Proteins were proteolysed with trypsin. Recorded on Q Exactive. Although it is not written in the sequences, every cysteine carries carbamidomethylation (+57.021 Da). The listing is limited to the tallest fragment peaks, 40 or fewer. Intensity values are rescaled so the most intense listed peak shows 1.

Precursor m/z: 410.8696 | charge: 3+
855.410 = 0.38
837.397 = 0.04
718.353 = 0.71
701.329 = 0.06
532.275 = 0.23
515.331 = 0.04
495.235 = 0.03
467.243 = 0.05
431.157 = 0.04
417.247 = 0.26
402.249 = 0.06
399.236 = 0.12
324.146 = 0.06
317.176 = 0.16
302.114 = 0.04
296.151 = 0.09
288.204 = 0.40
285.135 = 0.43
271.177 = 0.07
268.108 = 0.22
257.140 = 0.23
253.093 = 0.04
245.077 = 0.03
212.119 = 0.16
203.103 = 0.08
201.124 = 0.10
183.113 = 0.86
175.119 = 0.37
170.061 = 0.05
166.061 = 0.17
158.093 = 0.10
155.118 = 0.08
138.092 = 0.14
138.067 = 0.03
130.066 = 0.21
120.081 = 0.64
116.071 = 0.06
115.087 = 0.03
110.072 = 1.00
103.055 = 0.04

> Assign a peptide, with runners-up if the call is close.
EVFHWDELR (99%)

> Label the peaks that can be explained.
H immonium (110.072), F immonium (120.081), y1-NH3 (158.093), y1 (175.119), a2 (201.124), internal-DE (245.077), internal-FH-CO (257.140), y2-NH3 (271.177), internal-FH (285.135), y2 (288.204), internal-HW-CO (296.151), internal-WD (302.114), internal-HW (324.146), y3-H2O (399.236), y3 (417.247), internal-WDE (431.157), b4-H2O (495.235), y4 (532.275), y5-NH3 (701.329), y5 (718.353), y6-H2O (837.397), y6 (855.410)

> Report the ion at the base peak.
m/z 110.072, ion H immonium, the immonium ion of histidine.

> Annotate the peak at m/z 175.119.
The peak at m/z 175.119 is assigned to y1, which represents the last residue (R), charge 1+.

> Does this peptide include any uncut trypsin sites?
No, none.